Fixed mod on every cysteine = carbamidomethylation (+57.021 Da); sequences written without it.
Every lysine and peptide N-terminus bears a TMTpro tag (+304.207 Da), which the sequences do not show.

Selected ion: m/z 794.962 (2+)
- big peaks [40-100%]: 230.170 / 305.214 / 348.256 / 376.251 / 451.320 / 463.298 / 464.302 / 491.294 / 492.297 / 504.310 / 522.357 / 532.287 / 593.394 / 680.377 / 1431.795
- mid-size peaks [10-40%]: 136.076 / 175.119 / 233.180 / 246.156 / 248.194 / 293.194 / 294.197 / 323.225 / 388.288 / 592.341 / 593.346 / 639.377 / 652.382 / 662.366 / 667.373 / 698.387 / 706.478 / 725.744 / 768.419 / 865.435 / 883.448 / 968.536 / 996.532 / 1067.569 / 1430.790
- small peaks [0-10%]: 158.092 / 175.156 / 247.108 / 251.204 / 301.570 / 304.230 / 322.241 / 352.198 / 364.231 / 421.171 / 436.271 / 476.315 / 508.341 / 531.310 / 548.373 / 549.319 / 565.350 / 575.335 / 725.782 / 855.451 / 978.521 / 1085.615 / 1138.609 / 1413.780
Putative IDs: {"AQYESLAAK": "99%"}
Monoisotopic mass: 1587.9118 Da
Explained intensity: 46%
Cleavages seen: 7 of 8
Protein's organism: Rattus norvegicus
Fragment assignments:
| m/z | ion |
|---|---|
| 451.320 | y1 |
| 522.357 | y2 |
| 593.394 | y3 |
| 706.478 | y4 |
| 1085.615 | y7 |
| 376.251 | b1 |
| 504.310 | b2 |
| 667.373 | b3 |
| 883.448 | b5 |
| 996.532 | b6 |
| 1067.569 | b7 |
| 1138.609 | b8 |
| 865.435 | b5-18 |
| 978.521 | b6-18 |
| 348.256 | a1 |
| 476.315 | a2 |
| 639.377 | a3 |
| 855.451 | a5 |
| 968.536 | a6 |
| 421.171 | internal QYE |
| 136.076 | Imm-Y |
| 305.214 | whole tag |

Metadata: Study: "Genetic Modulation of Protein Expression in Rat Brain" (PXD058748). Species: Rattus norvegicus. Conditions of this sample: material: whole brain. The digest was prepared with trypsin. Fragmentation by HCD; spectra measured on Orbitrap Fusion.